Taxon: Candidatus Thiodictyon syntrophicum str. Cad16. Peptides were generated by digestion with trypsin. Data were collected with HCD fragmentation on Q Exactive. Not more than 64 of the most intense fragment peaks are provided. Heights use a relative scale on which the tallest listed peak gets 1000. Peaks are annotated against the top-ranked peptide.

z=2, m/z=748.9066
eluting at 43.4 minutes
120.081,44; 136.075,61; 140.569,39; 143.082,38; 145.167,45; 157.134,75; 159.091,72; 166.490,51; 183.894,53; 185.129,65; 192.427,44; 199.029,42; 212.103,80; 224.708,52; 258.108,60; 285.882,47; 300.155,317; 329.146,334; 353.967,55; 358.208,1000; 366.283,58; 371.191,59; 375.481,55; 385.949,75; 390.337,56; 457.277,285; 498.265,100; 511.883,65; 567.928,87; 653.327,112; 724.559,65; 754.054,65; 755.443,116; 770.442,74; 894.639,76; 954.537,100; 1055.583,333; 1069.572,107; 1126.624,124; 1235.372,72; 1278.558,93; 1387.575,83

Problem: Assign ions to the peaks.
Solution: 358.208 is y3+ +PNK; 457.277 is y4+ +V; 755.443 is y8+; 954.537 is y11+ +GAA; 1055.583 is y12+ +T; 1126.624 is y13+ +A; 185.129 is b2+ +AL; 300.155 is b3+ +D; 371.191 is b4+ +A; 653.327 is b8-H2O+; 157.134 is a2+; 143.082 is internal AA; 212.103 is internal PN; 258.108 is internal DAA

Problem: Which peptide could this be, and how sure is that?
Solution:
#1 ALDAATGAAGAAVVPNK (99%)

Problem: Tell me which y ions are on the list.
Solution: y3, y4, y8, y11, y12 and y13.

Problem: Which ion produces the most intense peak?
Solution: It is y3+ at m/z 358.208: the last 3 residues (PNK), charge 1+.

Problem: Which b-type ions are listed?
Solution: b2, b3 and b4.

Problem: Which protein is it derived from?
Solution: Uncharacterized protein (THSYN_24145, A0A2K8UF58), residues 77 to 93.